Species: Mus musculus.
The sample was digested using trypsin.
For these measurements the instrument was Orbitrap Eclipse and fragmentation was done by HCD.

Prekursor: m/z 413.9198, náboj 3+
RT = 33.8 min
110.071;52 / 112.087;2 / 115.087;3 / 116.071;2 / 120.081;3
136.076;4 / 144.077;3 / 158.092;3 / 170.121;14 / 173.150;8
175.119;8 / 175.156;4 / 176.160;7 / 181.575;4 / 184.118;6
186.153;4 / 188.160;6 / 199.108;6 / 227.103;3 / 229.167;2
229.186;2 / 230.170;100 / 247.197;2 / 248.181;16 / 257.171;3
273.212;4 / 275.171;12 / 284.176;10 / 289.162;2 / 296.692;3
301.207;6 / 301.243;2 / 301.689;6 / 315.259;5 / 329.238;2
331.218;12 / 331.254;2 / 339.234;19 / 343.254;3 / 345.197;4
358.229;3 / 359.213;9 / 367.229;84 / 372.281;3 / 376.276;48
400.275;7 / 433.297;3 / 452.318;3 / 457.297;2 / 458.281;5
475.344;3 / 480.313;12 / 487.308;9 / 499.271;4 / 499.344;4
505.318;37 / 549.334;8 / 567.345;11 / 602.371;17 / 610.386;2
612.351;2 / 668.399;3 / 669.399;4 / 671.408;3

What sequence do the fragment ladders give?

Neutral mass 1238.738 Da (precursor m/z 413.9198, 3+).

y series from the C-terminal end, starting value H2O + H+ (19.018):
y1 376.276: +357.258 = K(+229.16)
y2 505.318: +129.042 = E
y3 602.371: +97.053 = P
Remaining mass between the last y ion and MH+: 637.37 = a gap (residues unknown)

b-ion series, N-terminus onward, starting at 1.007 (a proton):
b1 367.229: +366.222 = H with the terminal +229.16
b2 480.313: +113.084 = L/I
b3 567.345: +87.032 = S

Across the two ladders, b 567.345 to the complement of y 602.371: 71.04 = A

The matched peptide reads [TMT6plex]-HISAPEK[TMT6plex] and has a calculated mass of 1238.739 Da. The mass differences alone cannot distinguish L from I.

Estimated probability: 0.99
Fragment matches:
376.276: y1+
505.318: y2+
602.371: y3+
301.689: y3++
367.229: b1+
184.118: b1++
480.313: b2+
567.345: b3+
284.176: b3++
487.308: y2-H2O+
549.334: b3-H2O+
275.171: b3-H2O++
359.213: b5-H2O++
339.234: a1+
452.318: a2+
199.108: internal-PE-CO
227.103: internal-PE
110.071: imm. H
230.170: intact tag